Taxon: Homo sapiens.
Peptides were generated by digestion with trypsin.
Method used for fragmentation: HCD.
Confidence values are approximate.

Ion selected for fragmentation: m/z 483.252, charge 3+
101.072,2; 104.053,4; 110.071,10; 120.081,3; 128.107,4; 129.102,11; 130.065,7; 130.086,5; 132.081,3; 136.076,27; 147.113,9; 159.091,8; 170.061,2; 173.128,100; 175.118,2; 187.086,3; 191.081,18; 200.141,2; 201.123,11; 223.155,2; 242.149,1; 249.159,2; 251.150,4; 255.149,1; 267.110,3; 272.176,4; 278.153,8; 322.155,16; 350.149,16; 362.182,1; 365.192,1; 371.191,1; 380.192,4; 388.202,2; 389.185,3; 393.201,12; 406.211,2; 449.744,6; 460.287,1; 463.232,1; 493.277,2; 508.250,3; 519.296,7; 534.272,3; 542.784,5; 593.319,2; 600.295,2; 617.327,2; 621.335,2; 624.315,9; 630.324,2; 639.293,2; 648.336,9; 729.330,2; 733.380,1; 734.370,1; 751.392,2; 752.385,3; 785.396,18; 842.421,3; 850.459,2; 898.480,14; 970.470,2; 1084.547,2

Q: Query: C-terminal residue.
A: Lysine (K).

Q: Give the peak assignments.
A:
173.128 → a2
136.076 → immonium Y
785.396 → y6
350.149 → internal YW
322.155 → internal YW-CO
898.480 → y7
393.201 → y6^2
129.102 → y1-H2O
201.123 → b2
110.071 → immonium H
648.336 → y5
624.315 → y9^2
147.113 → y1
159.091 → immonium W
278.153 → y2
519.296 → y4
449.744 → y7^2
130.086 → y1-NH3
542.784 → y8^2
104.053 → immonium M
380.192 → internal LHE
251.150 → internal LH
534.272 → y8-NH3^2
508.250 → internal HELQ
267.110 → internal HE
389.185 → y3-NH3
406.211 → y3
388.202 → y3-H2O
101.072 → immonium Q
223.155 → internal LH-CO
493.277 → internal LHEL
600.295 → internal YWLH
630.324 → y5-H2O
463.232 → internal LYW
362.182 → internal LHE-H2O
242.149 → internal LQ
371.191 → internal ELQ

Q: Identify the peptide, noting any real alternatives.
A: SLYWLHELQMK
Assignment confidence: 99%

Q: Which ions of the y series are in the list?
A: y1, y2, y3, y4, y5, y6, y7, y8 and y9.

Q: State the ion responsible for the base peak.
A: mz=173.128; ion=a2; description=the first 2 residues (SL), charge 1+, minus CO

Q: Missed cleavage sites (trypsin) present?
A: Missed cleavages: none.